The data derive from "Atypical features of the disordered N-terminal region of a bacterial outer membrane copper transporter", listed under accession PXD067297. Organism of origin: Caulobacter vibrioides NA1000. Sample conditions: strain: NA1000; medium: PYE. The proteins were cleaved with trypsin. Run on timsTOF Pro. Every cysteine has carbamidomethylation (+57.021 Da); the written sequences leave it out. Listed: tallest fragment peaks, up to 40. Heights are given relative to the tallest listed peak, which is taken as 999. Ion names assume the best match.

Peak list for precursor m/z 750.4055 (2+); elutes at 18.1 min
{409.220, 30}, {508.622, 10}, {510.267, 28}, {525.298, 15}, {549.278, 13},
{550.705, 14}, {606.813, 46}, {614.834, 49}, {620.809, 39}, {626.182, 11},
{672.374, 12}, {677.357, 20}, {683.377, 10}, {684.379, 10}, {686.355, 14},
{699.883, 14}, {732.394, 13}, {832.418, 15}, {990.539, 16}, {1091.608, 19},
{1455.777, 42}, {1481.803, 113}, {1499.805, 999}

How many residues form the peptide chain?
It has 15 residues.

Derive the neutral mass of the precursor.
The calculation (m/z − 1.00728) × 2 returns 1498.796 Da.

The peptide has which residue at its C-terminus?
Lysine [K].

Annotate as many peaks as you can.
y7 683.377; y10 +GHL 990.539; y11 +T 1091.608; y12++ +H 614.834; y14++ +GL 699.883; b4 409.220; b5 +T 510.267; b13++ 620.809; b14++ +L 677.357; b6-H2O 549.278; parent 1499.805

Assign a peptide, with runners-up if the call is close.
TGLHTGHLSAAGHLK (almost certain)

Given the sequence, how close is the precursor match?
We calculate m/z 750.4075, so the error is -2.7 ppm.

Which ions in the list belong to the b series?
b4, b5, b13 and b14.

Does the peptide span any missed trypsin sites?
Missed cleavages: none.